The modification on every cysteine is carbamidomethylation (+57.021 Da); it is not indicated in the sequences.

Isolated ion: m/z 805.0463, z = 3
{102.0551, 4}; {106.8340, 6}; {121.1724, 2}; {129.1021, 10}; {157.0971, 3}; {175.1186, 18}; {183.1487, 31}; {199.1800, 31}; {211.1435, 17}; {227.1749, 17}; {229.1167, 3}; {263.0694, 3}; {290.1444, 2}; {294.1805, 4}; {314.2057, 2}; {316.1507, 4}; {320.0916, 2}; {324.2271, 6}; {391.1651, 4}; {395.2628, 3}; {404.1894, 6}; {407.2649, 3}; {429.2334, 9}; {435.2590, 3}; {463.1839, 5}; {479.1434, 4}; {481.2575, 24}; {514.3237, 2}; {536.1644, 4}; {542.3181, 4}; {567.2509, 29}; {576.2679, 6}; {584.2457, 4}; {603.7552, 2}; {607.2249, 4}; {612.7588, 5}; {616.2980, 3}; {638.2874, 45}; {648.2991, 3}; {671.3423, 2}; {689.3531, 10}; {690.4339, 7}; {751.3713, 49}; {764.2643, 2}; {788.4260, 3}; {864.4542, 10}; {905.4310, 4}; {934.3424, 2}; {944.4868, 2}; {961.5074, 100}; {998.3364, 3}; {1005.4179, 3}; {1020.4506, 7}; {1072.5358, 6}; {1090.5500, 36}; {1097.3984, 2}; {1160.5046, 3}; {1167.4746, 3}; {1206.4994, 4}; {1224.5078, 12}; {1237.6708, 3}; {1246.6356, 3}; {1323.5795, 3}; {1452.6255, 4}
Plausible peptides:
* IISDLM[Oxidation]SEDM[Oxidation]GVEPILAYNDR: almost certain
PTMs: oxidation on M6 and oxidation on M10
Molecular formula: C102H165N25O38S2
Calculated mass: 2412.1189 Da
Error: -0.7 ppm
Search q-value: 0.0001
Protein: Uncharacterized protein (MARPO_0108s0018, A0A2R6WCU2)
Location: 101-121
Protein's organism: Marchantia polymorpha
Residues whose order the peaks leave open: S7-E8
Fragment assignments: {"y8": 961.5074, "y6": 751.3713, "y5": 638.2874, "y9": 1090.5500, "a2": 199.1800, "PI-CO internal": 183.1487, "y4": 567.2509, "y8++": 481.2575, "y1": 175.1186, "b2": 227.1749, "PI internal": 211.1435, "b11": 1224.5078, "b6": 689.3531, "y7": 864.4542, "GV-CO internal": 129.1021, "b4": 429.2334, "b9": 1020.4506, "y9-H2O": 1072.5358, "PIL internal": 324.2271, "y3": 404.1894, "SDLM[Oxidation] internal": 463.1839, "imm E": 102.0551, "b13": 1452.6255, "ISD internal": 316.1507, "b11-H2O": 1206.4994, "b5": 542.3181, "M[Oxidation]SED internal": 479.1434, "b8": 905.4310, "PILA internal": 395.2628, "y11": 1246.6356, "DL internal": 229.1167, "GV internal": 157.0971, "DM[Oxidation] internal": 263.0694, "b11-CH4SO": 1160.5046, "b12": 1323.5795, "b3": 314.2057, "a5": 514.3237, "y2": 290.1444, "b6-H2O": 671.3423, "y8-NH3": 944.4868, "DM[Oxidation]G internal": 320.0916}

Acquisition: The sample was taken from Marchantia polymorpha. The sample: run type: fraction series; material: thallus with rhizoids; pooled conditions: Tak-1, Tak-2, Mpfer-1, Mpmri-1; extract: strong cation exchange fractionation; fraction: SCX fraction 5. Protein digestion was performed with trypsin. Instrument: Q Exactive Plus, HCD.